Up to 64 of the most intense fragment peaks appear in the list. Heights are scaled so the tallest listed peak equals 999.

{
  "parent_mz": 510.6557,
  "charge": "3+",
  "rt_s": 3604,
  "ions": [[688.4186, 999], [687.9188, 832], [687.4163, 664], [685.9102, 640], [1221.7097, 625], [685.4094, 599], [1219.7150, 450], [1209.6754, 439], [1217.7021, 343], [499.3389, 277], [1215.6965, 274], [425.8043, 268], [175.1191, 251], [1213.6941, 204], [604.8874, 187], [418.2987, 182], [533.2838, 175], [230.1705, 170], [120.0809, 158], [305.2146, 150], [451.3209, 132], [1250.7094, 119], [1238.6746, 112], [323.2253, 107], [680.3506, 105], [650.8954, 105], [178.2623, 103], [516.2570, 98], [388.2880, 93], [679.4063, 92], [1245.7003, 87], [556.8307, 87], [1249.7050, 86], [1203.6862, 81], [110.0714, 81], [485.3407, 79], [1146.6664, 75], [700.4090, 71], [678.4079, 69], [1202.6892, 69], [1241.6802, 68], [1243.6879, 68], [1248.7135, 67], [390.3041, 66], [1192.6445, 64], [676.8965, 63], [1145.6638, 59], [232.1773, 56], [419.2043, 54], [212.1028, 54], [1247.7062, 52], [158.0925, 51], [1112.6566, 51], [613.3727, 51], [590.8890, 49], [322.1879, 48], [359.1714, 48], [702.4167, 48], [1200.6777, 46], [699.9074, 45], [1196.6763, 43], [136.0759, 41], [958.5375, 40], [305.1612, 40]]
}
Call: (tmtpro)-IK(tmtpro)FPNFR
How sure: 99%
Also possible: n/a
Modifications: a TMTpro tag on the N-terminus and a TMTpro tag on K2
Formula: C61[13C]14H118N14[15N]4O15
Calculated monoisotopic mass: 1528.9375 Da
Error: +5.1 ppm
Cleavages seen: 5 of 6
Neutral mass: 1528.945 Da
Stretches of unproven order: P4-N5
Ions assigned: immonium F 120.08, y(1)-NH3 158.09, y(1) 175.12, y(2)-NH3 305.16, cleaved tag 305.21, y(2) 322.19, a(1) 390.30, b(1) 418.30, y(3)-NH3 419.20, b(2) 2+ 425.80, b(3) 2+ 499.34, y(4)-NH3 516.26, y(4) 533.28, y(6) 2+ 556.83, b(5) 2+ 604.89, y(5) 680.35, y(6) 1112.66

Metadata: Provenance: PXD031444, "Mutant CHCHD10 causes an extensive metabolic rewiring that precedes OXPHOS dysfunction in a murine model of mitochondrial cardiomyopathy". The sample is from Mus musculus. Sample details: material: heart. For digestion, trypsin was used. Mass spectrometer: Orbitrap Fusion Lumos. Fragmentation method: HCD.